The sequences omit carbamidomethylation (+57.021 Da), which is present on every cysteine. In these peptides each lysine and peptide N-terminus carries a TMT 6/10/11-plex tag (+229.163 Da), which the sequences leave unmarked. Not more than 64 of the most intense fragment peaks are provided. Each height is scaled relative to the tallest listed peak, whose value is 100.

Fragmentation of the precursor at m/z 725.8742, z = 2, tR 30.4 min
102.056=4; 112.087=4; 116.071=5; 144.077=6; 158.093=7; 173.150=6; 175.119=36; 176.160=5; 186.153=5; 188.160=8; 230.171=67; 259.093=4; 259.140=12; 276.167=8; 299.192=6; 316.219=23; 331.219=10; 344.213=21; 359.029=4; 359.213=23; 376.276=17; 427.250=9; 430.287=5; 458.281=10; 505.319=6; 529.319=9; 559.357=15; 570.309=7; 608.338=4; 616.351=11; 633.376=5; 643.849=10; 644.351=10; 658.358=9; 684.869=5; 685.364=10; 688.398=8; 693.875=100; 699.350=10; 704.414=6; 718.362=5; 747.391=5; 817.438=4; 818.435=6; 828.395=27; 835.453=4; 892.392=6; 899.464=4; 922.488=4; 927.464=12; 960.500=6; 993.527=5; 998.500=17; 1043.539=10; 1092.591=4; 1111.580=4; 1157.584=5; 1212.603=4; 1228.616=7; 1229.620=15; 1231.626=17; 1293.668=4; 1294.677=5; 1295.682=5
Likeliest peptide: NM(+15.99)E(+14.02)EEVAITR (prob. 60%); NM(+15.99)EE(+14.02)EVAITR (prob. 30%)
The site of the modification is ambiguous.
Organism: Mus musculus
Fragment matches (best match):
precursor-CH4SO++ 693.875
whole tag 230.171
y1+ 175.119
b5-CH4SO+ 828.395
a1+ 316.219
b1+ 344.213
b7-CH4SO+ 998.500
y5+ 559.357
b6-CH4SO+ 927.464
y2-NH3+ 259.140
b4-CH4SO+ 699.350
y9-CH4SO+ 1043.539
b2-CH4SO+ 427.250
y2+ 276.167
y6+ 688.398
b3-CH4SO+ 570.309
y1-NH3+ 158.093
b5+ 892.392
y8+ 960.500
b8-CH4SO+ 1111.580
Imm-E 102.056
Imm-R-NH3 112.087
y7+ 817.438

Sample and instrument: This sample is of Mus musculus origin. Sample details: strain: C57BL/6 background; material: tibialis anterior muscle; health: mixed: healthy and Duchenne muscular dystrophy models; multiplexed genotypes: wild type, mdx, mdx52 (3 mice each); fraction: IEF fraction 49. The protein sample was treated with trypsin for digestion. Setup: Q Exactive, HCD.